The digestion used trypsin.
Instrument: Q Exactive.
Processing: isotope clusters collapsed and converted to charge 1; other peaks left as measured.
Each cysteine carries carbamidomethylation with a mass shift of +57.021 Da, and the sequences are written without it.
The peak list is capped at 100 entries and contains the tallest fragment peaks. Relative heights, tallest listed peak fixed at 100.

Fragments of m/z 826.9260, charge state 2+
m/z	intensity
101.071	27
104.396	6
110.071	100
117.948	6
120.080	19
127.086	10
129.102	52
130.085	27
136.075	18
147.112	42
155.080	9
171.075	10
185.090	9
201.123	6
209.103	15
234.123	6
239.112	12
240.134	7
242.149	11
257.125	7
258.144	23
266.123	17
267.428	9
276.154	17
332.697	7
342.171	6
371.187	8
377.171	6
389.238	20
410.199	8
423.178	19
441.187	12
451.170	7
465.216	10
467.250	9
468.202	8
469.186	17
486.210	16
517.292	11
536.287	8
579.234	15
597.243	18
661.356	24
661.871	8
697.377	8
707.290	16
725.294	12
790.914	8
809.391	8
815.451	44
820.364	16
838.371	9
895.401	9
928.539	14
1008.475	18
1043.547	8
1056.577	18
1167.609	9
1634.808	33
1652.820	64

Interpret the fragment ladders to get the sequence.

The neutral mass of the precursor (m/z 826.9260, 2+) is 1651.837 Da.

Take water plus a proton (19.018) as the start and read the y series from the C-terminus:
y1 147.112: +128.094 = K
y2 276.154: +129.042 = E
y3 389.238: +113.084 = L/I
y4 517.292: +128.054 = Q
y 815.451: +298.159 = a gap, left open
y 928.539: +113.088 = L/I
From the last y ion to the whole peptide (MH+): 724.31 = a gap, left open

Stepping through the b ions from the N-terminus, beginning from a proton (1.007):
b 469.186: +468.179 = a gap, left open
b 597.243: +128.057 = Q
b 725.294: +128.051 = Q
b 838.371: +113.077 = L/I
b 895.401: +57.030 = G
b 1008.475: +113.074 = L/I

Across the two ladders, b 1008.475 to the complement of y 517.292: 128.09 = Q

What the steps support is <468.179>QQLGLQQLEK; they leave the rest open. Leu and Ile weigh the same, so both are written L.

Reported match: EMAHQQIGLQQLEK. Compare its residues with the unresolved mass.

- EMAH: calculated 468.179, observed 468.179
Total: 1651.835 Da calculated, 1651.837 Da from the precursor.

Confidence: confident, 99%
Matched peaks:
147.112	y1
276.154	y2
389.238	y3
517.292	y4
815.451	y7
928.539	y8
1056.577	y9
661.356	y11^2+
469.186	b4
597.243	b5
725.294	b6
838.371	b7
895.401	b8
1008.475	b9
129.102	y1-H2O
130.085	y1-NH3
258.144	y2-H2O
1167.609	y10-NH3
451.170	b4-H2O
579.234	b5-H2O
707.290	b6-H2O
820.364	b7-H2O
441.187	a4
1652.820	prec
209.103	internal AH
242.149	internal QI
266.123	internal HQ
371.187	internal QLE
465.216	internal AHQQ
468.202	internal MAHQ
101.071	imm. Q
110.071	imm. H